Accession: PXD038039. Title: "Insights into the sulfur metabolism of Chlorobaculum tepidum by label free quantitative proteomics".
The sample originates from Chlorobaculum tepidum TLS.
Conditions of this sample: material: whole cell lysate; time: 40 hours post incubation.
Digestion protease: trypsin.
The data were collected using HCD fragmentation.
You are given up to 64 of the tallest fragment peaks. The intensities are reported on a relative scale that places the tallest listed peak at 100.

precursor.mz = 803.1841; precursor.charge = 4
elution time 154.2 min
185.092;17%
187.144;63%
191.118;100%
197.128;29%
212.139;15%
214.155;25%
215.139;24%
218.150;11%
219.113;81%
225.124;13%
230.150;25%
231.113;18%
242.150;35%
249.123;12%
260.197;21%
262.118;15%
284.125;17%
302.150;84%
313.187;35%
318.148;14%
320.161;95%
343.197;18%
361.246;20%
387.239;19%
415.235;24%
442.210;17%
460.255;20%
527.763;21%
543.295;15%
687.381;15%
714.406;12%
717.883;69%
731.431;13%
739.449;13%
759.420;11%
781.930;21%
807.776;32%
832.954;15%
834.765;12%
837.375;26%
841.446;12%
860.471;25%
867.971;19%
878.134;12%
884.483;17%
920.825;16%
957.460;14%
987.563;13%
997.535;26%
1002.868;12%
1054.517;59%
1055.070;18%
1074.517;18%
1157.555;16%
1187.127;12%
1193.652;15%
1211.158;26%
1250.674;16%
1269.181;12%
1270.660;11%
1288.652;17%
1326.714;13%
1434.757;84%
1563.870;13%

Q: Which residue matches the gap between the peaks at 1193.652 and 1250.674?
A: A residue mass of 57.021, that of glycine (G), matches the observed gap of 57.022.

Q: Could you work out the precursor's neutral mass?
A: 3208.707 Da, the result of (m/z minus 1.00728) times 4.

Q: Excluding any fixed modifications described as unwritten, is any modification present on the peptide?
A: None.

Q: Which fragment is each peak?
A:
- y2 +LK, 260.197
- y3 +T, 361.246
- y6 +QLE, 731.431
- y7 +E, 860.471
- y8 +H, 997.535
- y10 +PV, 1193.652
- y11 +G, 1250.674
- y13 +PS, 1434.757
- y13 2+, 717.883
- y14 2+ +K, 781.930
- y16 2+ +AT, 867.971
- y19 2+ +FNL, 1055.070
- y22 2+ +PSK, 1211.158
- y22 3+, 807.776
- b2 +AF, 219.113
- b3 +T, 320.161
- y6-NH3, 714.406
- b3-H2O, 302.150
- b4-H2O, 415.235
- b5-H2O, 543.295
- a2, 191.118
- int. PS, 185.092
- int. TI-CO, 187.144
- int. PV, 197.128
- int. TK-H2O, 212.139
- int. IQ-CO, 214.155
- int. TI, 215.139
- int. TK, 230.150
- int. FT-H2O, 231.113
- int. IQ, 242.150
- int. FT, 249.123
- int. FN, 262.118
- int. PSK, 313.187
- int. TIQ, 343.197
- int. PSKF, 460.255
- int. PSKFNL, 687.381

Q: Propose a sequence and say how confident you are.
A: AFTIQIDPSKFNLATKPSGPVHEQLETLK
Chance of being right: 99%

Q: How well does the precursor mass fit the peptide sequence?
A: Expected m/z 803.1856; deviation -1.8 ppm.

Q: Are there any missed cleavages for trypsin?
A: 1, located after K10.

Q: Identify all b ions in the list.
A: b2 and b3.